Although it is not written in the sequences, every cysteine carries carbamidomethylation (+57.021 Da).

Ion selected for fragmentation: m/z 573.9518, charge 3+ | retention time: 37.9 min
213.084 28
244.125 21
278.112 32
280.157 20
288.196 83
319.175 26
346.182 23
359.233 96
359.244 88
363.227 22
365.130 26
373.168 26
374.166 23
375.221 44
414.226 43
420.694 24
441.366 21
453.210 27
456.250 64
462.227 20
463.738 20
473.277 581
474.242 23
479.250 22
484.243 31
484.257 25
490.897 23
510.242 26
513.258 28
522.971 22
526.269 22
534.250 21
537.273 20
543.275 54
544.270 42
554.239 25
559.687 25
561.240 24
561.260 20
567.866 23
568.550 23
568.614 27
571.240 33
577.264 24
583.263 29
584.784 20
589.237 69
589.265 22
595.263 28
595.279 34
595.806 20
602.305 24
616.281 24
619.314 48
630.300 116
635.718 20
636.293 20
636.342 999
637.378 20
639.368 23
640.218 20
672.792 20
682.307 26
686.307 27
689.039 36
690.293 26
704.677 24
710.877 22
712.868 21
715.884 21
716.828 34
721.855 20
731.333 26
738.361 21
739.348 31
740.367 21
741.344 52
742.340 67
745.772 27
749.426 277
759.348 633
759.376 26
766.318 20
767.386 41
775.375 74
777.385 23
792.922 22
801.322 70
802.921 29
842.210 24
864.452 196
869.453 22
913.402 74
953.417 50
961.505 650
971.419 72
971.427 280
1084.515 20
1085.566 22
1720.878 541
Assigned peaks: y4 473.277; y5 +Y 636.342; y6 +I 749.426; y6++ 375.221; y7 +D 864.452; y8 +P 961.505; y13++ 775.375; b5 543.275; b6 +S 630.300; b7 +E 759.348; b9 +PD 971.427; b10 +I 1084.515; b13++ +YNA 716.828; y4-NH3 456.250; y5-NH3 619.314; b7-H2O 741.344; b9-H2O 953.417; b10-NH3++ 534.250; b12-NH3++ 672.792; internal PD 213.084; internal YN 278.112; internal DKE 373.168
Ranked matches:
1. GLDKESEPDIYNAIR (secure, 99%)
Formula: C74H118N20O27
Monoisotopic mass: 1718.8475 Da
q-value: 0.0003
Observed mass: 1718.834 Da

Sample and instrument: For digestion, trypsin was used.